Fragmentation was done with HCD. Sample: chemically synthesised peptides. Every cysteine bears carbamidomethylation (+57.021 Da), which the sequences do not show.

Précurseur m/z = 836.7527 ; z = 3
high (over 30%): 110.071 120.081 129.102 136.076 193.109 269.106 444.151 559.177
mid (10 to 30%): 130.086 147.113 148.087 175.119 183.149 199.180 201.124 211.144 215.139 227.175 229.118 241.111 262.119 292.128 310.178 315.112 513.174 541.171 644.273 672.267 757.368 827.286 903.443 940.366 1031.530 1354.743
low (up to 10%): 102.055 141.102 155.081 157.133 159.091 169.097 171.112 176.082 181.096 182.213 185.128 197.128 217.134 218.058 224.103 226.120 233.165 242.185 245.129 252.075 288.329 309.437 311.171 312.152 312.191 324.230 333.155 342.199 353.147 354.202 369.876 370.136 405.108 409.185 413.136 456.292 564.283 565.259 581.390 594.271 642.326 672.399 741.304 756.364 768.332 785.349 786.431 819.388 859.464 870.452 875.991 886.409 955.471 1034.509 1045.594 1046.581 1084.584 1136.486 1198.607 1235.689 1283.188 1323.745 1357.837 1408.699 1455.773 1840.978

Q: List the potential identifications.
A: HMPGCEDLITPLLKFNFNAYK (99%)

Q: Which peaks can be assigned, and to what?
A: y1 = 147.113; y2 = 310.178; y5 = 642.326; y6 = 756.364; y7 = 903.443; y8 = 1031.530; y11 = 1354.743; y12 = 1455.773; b2 = 269.106; b7 = 827.286; b8 = 940.366; y1-H2O = 129.102; y1-NH3 = 130.086; y7-NH3 = 886.409; b10-H2O = 1136.486; a2 = 241.111; ITP internal = 312.191; PGC internal = 315.112; PLL internal = 324.230; FNA internal = 333.155; CED internal = 405.108; FNF internal = 409.185; PGCEDL internal = 672.267; Imm-E = 102.055; Imm-H = 110.071; Imm-F = 120.081; Imm-Y = 136.076

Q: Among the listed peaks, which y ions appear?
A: y1, y2, y5, y6, y7, y8, y11 and y12.

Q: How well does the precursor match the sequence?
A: The m/z should be 836.7520 in theory, so the error is +0.9 ppm.

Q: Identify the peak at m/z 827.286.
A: Assignment for m/z 827.286: b7, i.e. the first 7 residues (HMPGCED), charge 1+.

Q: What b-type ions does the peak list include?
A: b2, b7 and b8.